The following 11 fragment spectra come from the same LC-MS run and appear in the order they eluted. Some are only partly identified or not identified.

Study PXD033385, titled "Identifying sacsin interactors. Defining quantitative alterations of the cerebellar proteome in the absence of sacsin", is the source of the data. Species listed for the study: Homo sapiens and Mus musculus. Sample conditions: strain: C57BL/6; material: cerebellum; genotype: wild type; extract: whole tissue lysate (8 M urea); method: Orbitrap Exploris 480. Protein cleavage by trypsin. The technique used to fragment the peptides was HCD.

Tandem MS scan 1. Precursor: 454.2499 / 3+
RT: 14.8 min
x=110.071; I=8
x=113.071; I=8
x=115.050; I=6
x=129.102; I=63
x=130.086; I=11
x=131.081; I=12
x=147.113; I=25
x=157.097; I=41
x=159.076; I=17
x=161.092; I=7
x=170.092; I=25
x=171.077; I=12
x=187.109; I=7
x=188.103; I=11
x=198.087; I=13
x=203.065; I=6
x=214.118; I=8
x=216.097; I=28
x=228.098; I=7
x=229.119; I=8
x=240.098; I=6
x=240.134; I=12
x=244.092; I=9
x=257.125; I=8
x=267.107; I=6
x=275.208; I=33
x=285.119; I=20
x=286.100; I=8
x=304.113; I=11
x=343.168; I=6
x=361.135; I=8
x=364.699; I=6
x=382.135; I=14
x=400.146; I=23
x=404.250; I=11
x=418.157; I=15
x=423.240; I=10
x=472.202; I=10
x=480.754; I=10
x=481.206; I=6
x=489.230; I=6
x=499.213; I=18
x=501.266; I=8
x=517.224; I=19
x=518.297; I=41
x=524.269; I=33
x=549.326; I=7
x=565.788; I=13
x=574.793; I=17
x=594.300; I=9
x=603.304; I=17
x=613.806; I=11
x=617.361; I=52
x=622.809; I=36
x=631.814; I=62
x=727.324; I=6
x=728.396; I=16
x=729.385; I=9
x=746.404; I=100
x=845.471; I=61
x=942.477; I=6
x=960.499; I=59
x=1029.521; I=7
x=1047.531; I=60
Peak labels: y1 (147.113), y2 (275.208), y7 (845.471), y7²⁺ (423.240), y8 (960.499), y8²⁺ (480.754), y9 (1047.531), y9²⁺ (524.269), y10²⁺ (574.793), y1-H2O (129.102), y1-NH3 (130.086), y9-H2O (1029.521), y10-H2O²⁺ (565.788), int TSD (304.113)
ID: LVTSDP(+15.99)EINTKK
Reliability: leaning

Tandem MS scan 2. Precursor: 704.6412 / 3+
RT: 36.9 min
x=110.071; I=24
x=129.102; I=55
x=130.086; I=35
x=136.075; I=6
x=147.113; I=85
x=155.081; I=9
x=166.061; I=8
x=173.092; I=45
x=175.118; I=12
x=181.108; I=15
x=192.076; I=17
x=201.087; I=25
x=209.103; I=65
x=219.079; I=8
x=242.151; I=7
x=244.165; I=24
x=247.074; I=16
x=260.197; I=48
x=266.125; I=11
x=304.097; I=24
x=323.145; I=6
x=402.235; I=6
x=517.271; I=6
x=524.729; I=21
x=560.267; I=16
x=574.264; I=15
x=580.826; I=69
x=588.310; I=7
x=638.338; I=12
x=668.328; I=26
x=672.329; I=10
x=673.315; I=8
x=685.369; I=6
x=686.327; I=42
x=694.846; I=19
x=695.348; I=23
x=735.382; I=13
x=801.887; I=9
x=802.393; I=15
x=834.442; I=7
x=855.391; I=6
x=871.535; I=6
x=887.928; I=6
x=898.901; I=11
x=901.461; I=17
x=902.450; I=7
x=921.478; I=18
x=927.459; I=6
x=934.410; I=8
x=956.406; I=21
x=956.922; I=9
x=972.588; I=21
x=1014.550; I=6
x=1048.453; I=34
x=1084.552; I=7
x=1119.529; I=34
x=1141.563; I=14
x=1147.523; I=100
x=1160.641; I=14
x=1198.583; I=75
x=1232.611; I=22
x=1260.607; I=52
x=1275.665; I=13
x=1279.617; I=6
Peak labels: y1 (147.113), y2 (244.165), y4 (402.235), y14²⁺ (855.391), y15²⁺ (898.901), y16²⁺ (956.406), b2 (201.087), y1-H2O (129.102), y1-NH3 (130.086), y5-H2O²⁺ (242.151), a2 (173.092), immonium H (110.071), immonium Y (136.075)
ID: AEDSGEYHC(+57.02)VYH(+15.99)FVSAPK
Reliability: doubtful
Other contenders: AEDSGEYH(+15.99)C(+57.02)VYHFVSAPK [doubtful]
The site of the modification is ambiguous.

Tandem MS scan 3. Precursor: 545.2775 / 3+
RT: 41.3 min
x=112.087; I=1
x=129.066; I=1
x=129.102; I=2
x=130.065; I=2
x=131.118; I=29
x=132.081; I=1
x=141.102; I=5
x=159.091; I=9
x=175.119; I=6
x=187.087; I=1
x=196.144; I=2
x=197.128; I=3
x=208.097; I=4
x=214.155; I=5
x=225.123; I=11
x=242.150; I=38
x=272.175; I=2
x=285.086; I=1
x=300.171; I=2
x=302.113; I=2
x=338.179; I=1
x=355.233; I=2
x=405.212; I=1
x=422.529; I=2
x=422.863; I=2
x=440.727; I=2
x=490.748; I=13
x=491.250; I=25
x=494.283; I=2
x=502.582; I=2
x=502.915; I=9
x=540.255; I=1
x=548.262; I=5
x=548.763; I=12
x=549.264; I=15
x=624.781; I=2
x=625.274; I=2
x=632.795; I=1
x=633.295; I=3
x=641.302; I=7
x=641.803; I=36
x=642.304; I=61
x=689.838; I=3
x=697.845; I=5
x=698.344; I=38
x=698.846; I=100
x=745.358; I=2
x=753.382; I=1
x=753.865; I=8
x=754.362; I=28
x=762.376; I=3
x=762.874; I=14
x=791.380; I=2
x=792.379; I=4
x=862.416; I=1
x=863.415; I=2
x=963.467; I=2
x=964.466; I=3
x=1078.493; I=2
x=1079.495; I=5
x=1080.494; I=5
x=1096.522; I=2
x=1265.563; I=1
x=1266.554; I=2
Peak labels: -
ID: no reliable match

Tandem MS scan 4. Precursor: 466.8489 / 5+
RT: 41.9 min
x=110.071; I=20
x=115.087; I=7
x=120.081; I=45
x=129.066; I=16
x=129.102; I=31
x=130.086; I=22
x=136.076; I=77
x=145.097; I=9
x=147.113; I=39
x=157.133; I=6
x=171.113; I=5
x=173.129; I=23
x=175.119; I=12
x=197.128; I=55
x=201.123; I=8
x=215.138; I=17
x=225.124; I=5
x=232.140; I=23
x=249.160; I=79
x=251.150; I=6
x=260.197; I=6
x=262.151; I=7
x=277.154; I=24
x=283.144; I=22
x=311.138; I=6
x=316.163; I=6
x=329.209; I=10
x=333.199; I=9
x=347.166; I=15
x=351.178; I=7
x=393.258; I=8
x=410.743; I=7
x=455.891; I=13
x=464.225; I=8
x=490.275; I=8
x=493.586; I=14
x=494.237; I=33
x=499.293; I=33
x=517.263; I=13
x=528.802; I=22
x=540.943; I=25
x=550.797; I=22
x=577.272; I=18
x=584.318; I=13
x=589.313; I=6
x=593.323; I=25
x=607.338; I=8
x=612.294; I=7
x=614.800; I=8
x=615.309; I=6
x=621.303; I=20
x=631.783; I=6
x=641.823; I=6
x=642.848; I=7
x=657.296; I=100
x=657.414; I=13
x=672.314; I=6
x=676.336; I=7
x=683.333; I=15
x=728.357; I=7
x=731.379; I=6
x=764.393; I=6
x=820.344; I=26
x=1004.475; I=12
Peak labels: y1 (147.113), y7²⁺ (393.258), y9²⁺ (499.293), y9³⁺ (333.199), y10²⁺ (550.797), y11²⁺ (607.338), b6 (728.357), b8 (1004.475), y1-H2O (129.102), y1-NH3 (130.086), immonium F (120.081)
ID: NLKQEDFELLCPDGTRKPVK
Reliability: fairly confident
Calculated monoisotopic mass: 2329.2100 Da

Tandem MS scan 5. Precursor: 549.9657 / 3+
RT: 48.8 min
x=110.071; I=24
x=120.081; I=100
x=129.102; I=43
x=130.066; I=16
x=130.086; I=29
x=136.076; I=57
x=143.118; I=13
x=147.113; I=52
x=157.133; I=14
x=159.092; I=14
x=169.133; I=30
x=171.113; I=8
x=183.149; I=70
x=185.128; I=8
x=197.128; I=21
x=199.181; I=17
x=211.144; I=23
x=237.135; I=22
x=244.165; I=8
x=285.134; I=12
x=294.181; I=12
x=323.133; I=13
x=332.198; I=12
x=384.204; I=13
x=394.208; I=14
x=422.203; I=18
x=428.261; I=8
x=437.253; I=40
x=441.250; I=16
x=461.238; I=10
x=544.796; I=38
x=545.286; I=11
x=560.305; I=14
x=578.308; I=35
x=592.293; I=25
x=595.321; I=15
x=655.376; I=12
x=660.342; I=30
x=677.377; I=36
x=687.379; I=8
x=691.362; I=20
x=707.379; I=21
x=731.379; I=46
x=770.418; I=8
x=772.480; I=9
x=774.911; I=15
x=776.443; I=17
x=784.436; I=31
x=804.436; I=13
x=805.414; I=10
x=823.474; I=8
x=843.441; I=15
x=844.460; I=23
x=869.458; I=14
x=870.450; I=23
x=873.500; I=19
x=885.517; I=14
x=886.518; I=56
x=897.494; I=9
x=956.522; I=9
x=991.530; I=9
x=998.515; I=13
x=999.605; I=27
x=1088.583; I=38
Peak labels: y1 (147.113), y5 (660.342), y6 (731.379), y7 (844.460), y8 (991.530), y9 (1088.583), y9²⁺ (544.796), y10²⁺ (595.321), y13²⁺ (774.911), b5 (560.305), b7 (804.436), y1-H2O (129.102), y1-NH3 (130.086), y2-NH3²⁺ (130.066), b4-H2O (441.250), int FLA (332.198), int YT(-18.01)LT (461.238), immonium F (120.081), immonium Y (136.076)
ID: VYT(-18.01)LTPFLANNREK
Reliability: fairly confident
Calculated monoisotopic mass: 1646.8780 Da

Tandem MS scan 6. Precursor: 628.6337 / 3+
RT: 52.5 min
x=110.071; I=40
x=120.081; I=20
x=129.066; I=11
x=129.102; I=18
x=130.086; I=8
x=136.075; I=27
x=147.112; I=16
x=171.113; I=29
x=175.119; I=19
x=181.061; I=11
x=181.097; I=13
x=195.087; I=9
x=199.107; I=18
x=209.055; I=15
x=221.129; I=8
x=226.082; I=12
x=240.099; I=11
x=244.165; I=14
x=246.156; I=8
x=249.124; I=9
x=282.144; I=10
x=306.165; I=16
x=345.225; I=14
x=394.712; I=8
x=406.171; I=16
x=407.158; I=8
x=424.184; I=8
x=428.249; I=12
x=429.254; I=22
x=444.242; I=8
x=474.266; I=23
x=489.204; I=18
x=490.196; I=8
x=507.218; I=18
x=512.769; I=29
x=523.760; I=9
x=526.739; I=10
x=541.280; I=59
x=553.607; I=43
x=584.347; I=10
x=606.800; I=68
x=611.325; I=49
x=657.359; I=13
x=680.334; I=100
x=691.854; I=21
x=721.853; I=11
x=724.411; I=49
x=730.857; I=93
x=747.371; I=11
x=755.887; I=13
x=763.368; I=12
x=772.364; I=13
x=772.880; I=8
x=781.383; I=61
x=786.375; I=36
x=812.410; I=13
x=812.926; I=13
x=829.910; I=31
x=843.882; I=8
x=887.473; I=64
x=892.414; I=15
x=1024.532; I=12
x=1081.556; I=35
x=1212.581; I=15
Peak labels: y1 (175.119), y2 (246.156), y3 (345.225), y4 (474.266), y5 (611.325), y5²⁺ (306.165), y6 (724.411), y7 (887.473), y7²⁺ (444.242), y8 (1024.532), y8²⁺ (512.769), y9 (1081.556), y9²⁺ (541.280), y10²⁺ (606.800), y11²⁺ (680.334), y12²⁺ (730.857), y13²⁺ (781.383), y14²⁺ (829.910), y14³⁺ (553.607), b2 (226.082), b4 (424.184), y12-H2O²⁺ (721.853), b2-NH3 (209.055), b4-H2O (406.171), b4-NH3 (407.158), b5-H2O (507.218), int VA (171.113), int PT-H2O (181.097), int GH (195.087), int PT (199.107), int TF-CO (221.129), int TF (249.124), immonium H (110.071), immonium F (120.081), immonium Y (136.075)
ID: (-18.01)-ENPTTFMGHYLHEVAR
Reliability: leaning

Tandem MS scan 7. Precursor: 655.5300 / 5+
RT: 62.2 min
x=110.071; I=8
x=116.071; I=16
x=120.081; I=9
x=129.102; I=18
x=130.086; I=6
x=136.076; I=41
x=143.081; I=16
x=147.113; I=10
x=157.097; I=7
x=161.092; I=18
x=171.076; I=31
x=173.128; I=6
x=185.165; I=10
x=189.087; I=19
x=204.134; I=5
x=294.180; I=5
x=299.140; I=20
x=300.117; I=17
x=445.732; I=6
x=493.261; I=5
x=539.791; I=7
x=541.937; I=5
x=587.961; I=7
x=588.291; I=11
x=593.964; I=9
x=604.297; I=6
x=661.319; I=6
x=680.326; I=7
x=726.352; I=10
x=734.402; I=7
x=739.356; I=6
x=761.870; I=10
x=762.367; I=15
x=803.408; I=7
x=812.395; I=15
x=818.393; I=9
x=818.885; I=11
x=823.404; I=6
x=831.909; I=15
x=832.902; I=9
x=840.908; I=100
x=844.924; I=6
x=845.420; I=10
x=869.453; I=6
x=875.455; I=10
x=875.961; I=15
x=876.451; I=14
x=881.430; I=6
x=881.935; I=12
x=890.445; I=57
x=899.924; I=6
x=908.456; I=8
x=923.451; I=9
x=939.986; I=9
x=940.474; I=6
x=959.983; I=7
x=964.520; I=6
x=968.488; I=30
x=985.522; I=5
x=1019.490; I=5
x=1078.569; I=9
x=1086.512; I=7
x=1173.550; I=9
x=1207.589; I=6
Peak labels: y1 (147.113), y2 (294.180), y7 (823.404), y12²⁺ (726.352), y13²⁺ (761.870), y14²⁺ (812.395), y14³⁺ (541.937), y15²⁺ (840.908), y16²⁺ (890.445), y16³⁺ (593.964), y17²⁺ (939.986), y18²⁺ (968.488), b2 (189.087), b18²⁺ (876.451), y1-H2O (129.102), y1-NH3 (130.086), y14-H2O²⁺ (803.408), y15-H2O²⁺ (831.909), y16-H2O²⁺ (881.430), y16-NH3²⁺ (881.935), y18-NH3²⁺ (959.983), b2-H2O (171.076), b3-H2O (300.117), b12-H2O (1207.589), b12-H2O²⁺ (604.297), a2 (161.092), int GV (157.097), immonium H (110.071), immonium F (120.081), y13²⁺+i (762.367)
ID: STEPCAHLLVSSIGVVGTAEQNRTHSASFFK
Reliability: fairly confident
Calculated monoisotopic mass: 3272.6248 Da

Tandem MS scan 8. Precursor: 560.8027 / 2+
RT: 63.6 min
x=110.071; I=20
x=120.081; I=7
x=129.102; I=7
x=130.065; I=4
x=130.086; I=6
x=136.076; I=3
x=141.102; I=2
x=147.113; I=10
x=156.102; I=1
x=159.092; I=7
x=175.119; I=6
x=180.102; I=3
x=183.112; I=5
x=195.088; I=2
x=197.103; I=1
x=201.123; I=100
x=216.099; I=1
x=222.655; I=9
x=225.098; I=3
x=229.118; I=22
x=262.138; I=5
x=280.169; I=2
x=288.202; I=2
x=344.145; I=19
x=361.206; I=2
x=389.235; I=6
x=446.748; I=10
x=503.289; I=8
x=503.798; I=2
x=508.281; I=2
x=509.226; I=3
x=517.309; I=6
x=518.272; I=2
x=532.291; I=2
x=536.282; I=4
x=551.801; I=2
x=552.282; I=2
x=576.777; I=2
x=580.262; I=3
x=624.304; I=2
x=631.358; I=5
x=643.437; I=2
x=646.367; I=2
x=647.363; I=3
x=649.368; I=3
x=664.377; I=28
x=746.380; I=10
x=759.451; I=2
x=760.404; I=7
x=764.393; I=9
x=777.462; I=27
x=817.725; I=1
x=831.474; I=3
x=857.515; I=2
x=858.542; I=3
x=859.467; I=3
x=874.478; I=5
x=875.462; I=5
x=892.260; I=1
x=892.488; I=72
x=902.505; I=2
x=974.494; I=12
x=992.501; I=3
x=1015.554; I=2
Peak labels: y1 (147.113), y2 (262.138), y3 (361.206), y4 (517.309), y5 (664.377), y6 (777.462), y6²⁺ (389.235), y7 (892.488), y7²⁺ (446.748), y8²⁺ (503.289), b2 (229.118), b3 (344.145), b6 (760.404), b7 (859.467), b8 (974.494), y1-H2O (129.102), y1-NH3 (130.086), y5-H2O (646.367), y6-H2O (759.451), y7-H2O (874.478), y7-NH3 (875.462), a2 (201.123), a7 (831.474), parent-H2O²⁺ (551.801), int FRVD (518.272), int DLFR (532.291), immonium F (120.081)
ID: DLDLFRVDK
Reliability: confident
Calculated monoisotopic mass: 1119.5924 Da

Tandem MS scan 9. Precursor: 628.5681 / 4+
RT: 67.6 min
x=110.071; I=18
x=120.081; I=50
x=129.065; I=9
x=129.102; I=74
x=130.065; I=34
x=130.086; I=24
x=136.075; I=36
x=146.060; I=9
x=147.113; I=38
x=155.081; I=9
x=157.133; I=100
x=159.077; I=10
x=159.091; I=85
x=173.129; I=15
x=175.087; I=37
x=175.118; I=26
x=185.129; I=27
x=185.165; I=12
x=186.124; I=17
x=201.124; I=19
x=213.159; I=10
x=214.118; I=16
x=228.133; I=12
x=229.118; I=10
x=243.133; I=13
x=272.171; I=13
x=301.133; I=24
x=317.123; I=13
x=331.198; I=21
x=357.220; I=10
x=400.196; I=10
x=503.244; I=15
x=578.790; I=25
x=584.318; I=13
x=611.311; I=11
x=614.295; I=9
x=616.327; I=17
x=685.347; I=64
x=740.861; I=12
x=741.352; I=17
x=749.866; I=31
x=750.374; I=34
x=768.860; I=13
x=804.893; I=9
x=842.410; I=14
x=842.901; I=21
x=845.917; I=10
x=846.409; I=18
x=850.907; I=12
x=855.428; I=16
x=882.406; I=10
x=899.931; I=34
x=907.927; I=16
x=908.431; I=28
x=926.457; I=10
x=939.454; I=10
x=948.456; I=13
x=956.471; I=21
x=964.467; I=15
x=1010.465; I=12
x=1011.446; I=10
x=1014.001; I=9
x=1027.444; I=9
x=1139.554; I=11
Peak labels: y1 (147.113), y9²⁺ (578.790), y11²⁺ (685.347), y12²⁺ (749.866), y13²⁺ (850.907), y14²⁺ (907.927), y15²⁺ (964.467), y16²⁺ (1014.001), b2 (185.129), b5 (584.318), y1-H2O (129.102), y1-NH3 (130.086), y9-NH3 (1139.554), y12-H2O²⁺ (740.861), y12-NH3²⁺ (741.352), a2 (157.133), int WNV (400.196), immonium Y (136.075), immonium W (159.091), y12²⁺+i (750.374), y14²⁺+i (908.431)
ID: AIWNVINW(+15.99)ENVTERYTAC(+57.02)KK
Reliability: tentative

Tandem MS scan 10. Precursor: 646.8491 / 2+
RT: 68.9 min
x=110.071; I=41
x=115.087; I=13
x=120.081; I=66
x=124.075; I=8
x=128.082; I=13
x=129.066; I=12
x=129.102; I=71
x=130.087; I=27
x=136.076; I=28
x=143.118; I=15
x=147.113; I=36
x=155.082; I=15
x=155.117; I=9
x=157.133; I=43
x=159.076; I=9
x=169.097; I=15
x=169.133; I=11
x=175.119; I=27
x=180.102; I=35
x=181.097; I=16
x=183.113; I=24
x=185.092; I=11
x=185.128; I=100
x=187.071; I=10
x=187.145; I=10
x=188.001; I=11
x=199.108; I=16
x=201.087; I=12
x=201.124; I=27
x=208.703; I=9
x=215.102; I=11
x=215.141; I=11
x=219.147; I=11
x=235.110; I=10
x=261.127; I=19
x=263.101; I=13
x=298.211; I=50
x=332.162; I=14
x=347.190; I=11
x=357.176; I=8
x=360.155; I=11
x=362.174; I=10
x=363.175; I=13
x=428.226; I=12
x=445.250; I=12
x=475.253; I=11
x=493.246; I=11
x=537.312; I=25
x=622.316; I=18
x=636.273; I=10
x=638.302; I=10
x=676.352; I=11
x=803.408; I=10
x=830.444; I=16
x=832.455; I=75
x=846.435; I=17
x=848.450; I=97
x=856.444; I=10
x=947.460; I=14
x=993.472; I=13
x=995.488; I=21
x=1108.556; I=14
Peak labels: y1 (147.113), y3 (347.190), y4 (475.253), y5 (622.316), y7 (848.450), y8 (995.488), y9 (1108.556), b2 (185.128), b3 (298.211), b4 (445.250), y1-H2O (129.102), y1-NH3 (130.087), y7-H2O (830.444), a2 (157.133), int ALM(+15.99) (332.162), immonium F (120.081)
ID: IALM(+15.99)P(+15.99)LFQAEK
Reliability: leaning

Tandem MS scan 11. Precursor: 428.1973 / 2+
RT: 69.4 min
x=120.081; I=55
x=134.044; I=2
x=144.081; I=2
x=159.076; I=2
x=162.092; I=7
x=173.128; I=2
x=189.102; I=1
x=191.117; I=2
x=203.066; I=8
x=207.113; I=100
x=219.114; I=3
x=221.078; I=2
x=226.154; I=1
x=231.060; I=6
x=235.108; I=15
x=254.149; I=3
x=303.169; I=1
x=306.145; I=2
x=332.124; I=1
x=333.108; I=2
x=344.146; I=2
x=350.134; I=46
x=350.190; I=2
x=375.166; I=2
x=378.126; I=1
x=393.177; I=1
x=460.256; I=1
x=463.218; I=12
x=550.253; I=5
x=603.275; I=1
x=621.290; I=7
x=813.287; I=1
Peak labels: y1 (134.044), y2 (203.066), y3 (350.134), y4 (463.218), y5 (550.253), y6 (621.290), b2 (235.108), b3 (306.145), b4 (393.177), y3-H2O (332.124), y6-H2O (603.275), b4-H2O (375.166), a2 (207.113), int AS (159.076), int FA-CO (191.117), int FA (219.114), immonium F (120.081)
ID: SFASLFS(-18.01)D
Reliability: leaning
Other contenders: SFASLFSD(-18.01) [doubtful]
The site of the modification is ambiguous.